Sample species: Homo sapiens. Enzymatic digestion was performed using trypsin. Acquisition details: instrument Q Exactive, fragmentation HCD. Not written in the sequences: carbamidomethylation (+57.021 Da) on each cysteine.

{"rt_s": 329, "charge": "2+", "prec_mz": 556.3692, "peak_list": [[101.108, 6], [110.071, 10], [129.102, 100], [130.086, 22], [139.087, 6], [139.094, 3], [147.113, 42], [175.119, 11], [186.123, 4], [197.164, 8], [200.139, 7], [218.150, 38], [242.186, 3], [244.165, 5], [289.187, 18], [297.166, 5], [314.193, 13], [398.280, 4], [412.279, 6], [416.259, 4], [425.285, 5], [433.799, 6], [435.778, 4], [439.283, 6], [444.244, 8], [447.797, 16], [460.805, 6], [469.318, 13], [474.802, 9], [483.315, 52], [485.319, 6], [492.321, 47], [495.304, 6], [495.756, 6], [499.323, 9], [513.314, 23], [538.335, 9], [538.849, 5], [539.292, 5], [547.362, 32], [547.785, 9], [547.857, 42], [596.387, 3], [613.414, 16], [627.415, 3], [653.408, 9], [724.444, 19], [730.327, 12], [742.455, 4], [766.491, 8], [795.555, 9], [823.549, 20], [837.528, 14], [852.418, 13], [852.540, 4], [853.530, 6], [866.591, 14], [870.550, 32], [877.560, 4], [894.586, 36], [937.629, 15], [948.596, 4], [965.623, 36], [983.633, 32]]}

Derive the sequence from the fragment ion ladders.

The 2+ precursor ion, m/z 556.3692, has neutral mass 1110.724 Da.

y ions in order from the C-terminus, measured from water plus a proton (19.018):
y1 147.113: +128.095 = K
y2 218.150: +71.037 = A
y3 289.187: +71.037 = A
y5 499.323: +210.136 = a gap that could be L/I + P
y6 627.415: +128.092 = K
y8 870.550: +243.135 = a gap that could be D + K, or R + S
y9 983.633: +113.083 = L/I
Step from the last y ion to MH+: 128.10 = K

b series, reading in from the N-terminus, initial value a proton (1.007):
b2 242.186: +241.179 = a gap that could be K + L/I
b4 485.319: +243.133 = a gap that could be D + K, or R + S
b5 613.414: +128.095 = K
b7 823.549: +210.135 = a gap that could be L/I + P
b8 894.586: +71.037 = A
b9 965.623: +71.037 = A
Gap between the last b ion and the whole peptide (MH+, less water): 128.10 = K

These singly charged ions give only part of the sequence: KL[243.133]K[210.135]AAK. Any L could be I.

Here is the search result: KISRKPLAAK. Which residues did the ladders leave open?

243.133: SR, 243.133 by calculation
210.135: PL, 210.137 by calculation
Peptide mass: 1110.724 Da (calculated).

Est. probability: 99%
Assigned peaks: 101.108 a1; 129.102 y1-H2O; 130.086 y1-NH3; 147.113 y1; 200.139 y2-H2O; 218.150 y2; 242.186 b2; 289.187 y3; 412.279 b7^2+; 435.778 y8^2+; 439.283 b8-NH3^2+; 447.797 b8^2+; 474.802 b9-NH3^2+; 483.315 b9^2+; 485.319 b4; 492.321 y9^2+; 499.323 y5; 547.362 parent-H2O^2+; 547.857 parent-NH3^2+; 596.387 b5-NH3; 613.414 b5; 627.415 y6; 766.491 y7-NH3; 795.555 a7; 823.549 b7; 852.540 y8-H2O; 853.530 y8-NH3; 866.591 a8; 870.550 y8; 877.560 b8-NH3; 894.586 b8; 937.629 a9; 948.596 b9-NH3; 965.623 b9; 983.633 y9